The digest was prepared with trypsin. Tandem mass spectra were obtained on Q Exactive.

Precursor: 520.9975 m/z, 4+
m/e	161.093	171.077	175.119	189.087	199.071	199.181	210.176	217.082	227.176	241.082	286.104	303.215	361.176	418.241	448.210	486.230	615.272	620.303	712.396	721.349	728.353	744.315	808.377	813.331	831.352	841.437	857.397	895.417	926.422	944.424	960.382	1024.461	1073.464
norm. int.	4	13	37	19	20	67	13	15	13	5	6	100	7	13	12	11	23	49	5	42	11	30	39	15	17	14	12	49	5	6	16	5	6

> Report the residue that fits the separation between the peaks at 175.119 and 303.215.
Subtraction gives 128.096, which matches the residue mass of lysine (K) (128.095).

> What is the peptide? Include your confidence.
LLAREEEESESSTSDDKR, very high, 99%

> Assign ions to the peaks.
175.119 is y1+, 303.215 is y2+, 418.241 is y3+, 620.303 is y5+, 721.349 is y6+, 361.176 is y6++, 808.377 is y7+, 895.417 is y8+, 448.210 is y8++, 1024.461 is y9+, 227.176 is b2+, 712.396 is b6+, 841.437 is b7+, 199.181 is a2+, 161.093 is internal-ST-CO, 171.077 is internal-ST-H2O, 189.087 is internal-ST, 199.071 is internal-ES-H2O, 217.082 is internal-ES, 486.230 is internal-AREE

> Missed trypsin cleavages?
missed=2; after R4 and K17.